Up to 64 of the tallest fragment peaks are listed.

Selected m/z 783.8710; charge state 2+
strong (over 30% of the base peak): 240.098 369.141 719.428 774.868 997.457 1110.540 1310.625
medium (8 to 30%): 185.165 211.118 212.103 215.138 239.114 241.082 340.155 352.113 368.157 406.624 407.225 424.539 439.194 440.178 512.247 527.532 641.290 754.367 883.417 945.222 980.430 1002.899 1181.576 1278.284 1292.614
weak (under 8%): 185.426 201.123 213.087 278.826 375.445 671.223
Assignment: QQEALNELESSYR
ID confidence: very high, 99%
Calculated monoisotopic mass: 1565.7322 Da | Intensity explained: 62% | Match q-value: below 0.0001 | Protein match: Chromosome partition protein Smc (smc, Q8KBS6) | Location: 878-890 | Protein's organism: Chlorobaculum tepidum | Neutral mass: 1565.727 Da
Matched peaks: b2-H2O = 239.114, b2-NH3 = 240.098, b3-H2O = 368.157, b3-NH3 = 369.141, b4-H2O = 439.194, b4-NH3 = 440.178, y4 = 512.247, y5 = 641.290, y6 = 754.367, p-H2O^2 = 774.868, y7 = 883.417, y8-NH3 = 980.430, y8 = 997.457, y9 = 1110.540, y10 = 1181.576, y11-H2O = 1292.614, y11 = 1310.625

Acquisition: Sample species: Chlorobaculum tepidum TLS. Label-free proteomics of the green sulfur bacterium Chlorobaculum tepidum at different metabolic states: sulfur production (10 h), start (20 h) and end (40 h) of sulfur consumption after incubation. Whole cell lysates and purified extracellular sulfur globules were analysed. The sample: material: whole cell lysate; time: 40 hours post incubation. The protease here was trypsin. Fragmented using HCD.